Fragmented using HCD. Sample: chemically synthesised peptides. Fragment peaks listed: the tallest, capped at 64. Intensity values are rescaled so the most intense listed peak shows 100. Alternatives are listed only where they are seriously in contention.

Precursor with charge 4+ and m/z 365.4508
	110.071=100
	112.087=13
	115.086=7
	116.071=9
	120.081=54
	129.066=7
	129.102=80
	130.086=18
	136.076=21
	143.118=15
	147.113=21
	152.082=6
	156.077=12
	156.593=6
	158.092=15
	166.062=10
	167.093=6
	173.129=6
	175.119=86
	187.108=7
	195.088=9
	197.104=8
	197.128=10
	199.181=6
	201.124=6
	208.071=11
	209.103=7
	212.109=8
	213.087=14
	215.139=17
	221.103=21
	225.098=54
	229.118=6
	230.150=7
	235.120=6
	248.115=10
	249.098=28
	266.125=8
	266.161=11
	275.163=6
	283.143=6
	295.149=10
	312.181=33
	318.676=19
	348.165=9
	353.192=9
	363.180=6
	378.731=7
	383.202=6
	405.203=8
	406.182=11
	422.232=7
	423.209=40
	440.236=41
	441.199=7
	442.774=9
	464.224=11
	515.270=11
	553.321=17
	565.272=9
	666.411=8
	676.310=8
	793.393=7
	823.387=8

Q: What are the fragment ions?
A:
- 175.119: y1 +R
- 312.181: y2 +H
- 156.593: y2^2+
- 440.236: y3 +Q
- 553.321: y4 +I
- 666.411: y5 +L
- 225.098: b2 +SH
- 353.192: b3 +K
- 565.272: b5 +PD
- 283.143: b5^2+
- 793.393: b7 +VE
- 383.202: b10^3+ +LIQ
- 158.092: y1-NH3
- 295.149: y2-NH3
- 423.209: y3-NH3
- 212.109: y3-NH3^2+
- 197.104: a2
- 201.124: internal VE-CO
- 213.087: internal PD
- 229.118: internal VE
- 266.125: internal QH
- 266.161: internal HK
- 441.199: internal PDVE
- 110.071: immonium H
- 112.087: immonium R-NH3

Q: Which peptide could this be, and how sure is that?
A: SHKPDVELIQHR [very high]

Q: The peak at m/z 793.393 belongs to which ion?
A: The m/z 793.393 peak is b7, meaning the first 7 residues (SHKPDVE), charge 1+.

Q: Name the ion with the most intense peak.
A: m/z: 110.071 | Ion: immonium H | Description: the immonium ion of histidine

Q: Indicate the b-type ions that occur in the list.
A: b2, b3, b5, b7 and b10.

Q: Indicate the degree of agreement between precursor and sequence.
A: Calculated m/z 365.4508 implies an error of +0.1 ppm.